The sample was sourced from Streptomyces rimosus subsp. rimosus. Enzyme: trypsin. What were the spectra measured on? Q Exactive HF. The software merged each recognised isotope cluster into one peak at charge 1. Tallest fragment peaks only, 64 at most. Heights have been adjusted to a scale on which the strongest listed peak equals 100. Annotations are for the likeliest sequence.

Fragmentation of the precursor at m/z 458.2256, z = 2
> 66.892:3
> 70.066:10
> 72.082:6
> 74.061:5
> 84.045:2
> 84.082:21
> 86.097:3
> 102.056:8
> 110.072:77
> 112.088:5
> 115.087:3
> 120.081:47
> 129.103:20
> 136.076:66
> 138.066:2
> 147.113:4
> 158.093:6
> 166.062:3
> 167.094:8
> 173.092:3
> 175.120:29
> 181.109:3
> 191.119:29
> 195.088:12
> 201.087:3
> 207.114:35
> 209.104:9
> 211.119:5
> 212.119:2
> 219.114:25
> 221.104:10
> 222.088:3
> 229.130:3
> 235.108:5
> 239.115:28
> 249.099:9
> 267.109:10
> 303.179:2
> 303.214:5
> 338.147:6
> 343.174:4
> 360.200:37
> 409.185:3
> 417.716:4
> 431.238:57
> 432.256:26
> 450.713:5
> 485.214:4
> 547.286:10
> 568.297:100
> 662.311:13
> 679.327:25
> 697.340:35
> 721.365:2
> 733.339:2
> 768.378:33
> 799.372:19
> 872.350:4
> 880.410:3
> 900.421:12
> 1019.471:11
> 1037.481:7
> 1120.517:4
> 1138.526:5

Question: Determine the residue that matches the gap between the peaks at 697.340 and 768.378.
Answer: The two peaks differ by 71.038; this matches alanine (A), residue mass 71.037.

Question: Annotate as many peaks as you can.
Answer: immonium E-H2O = 84.045; immonium E = 102.056; immonium H = 110.072; immonium R-NH3 = 112.088; immonium F = 120.081; y1-NH3 = 158.093; AE-CO internal = 173.092; y1 = 175.120; HA-CO internal = 181.109; a2 = 191.119; AE internal = 201.087; HA internal = 209.104; b2 = 219.114; y2-NH3 = 229.130; EH-CO internal = 239.115; EH-H2O internal = 249.099; EH internal = 267.109; y3 = 303.179; AEH internal = 338.147; y4-NH3 = 343.174; y4 = 360.200; AEHA internal = 409.185; y5 = 431.238; b4 = 485.214; y6 = 568.297; y7-H2O = 679.327; y7 = 697.340; y8 = 768.378

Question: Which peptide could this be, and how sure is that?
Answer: FAEHAGGAR, high, 99%

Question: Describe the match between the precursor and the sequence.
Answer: From the calculated m/z, 458.2252, an error of +0.9 ppm follows.

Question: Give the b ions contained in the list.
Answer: b2 and b4.

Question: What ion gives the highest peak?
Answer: What appears at m/z 568.297 is y6, namely the last 6 residues (HAGGAR), charge 1+.

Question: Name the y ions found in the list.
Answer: y1, y3, y4, y5, y6, y7 and y8.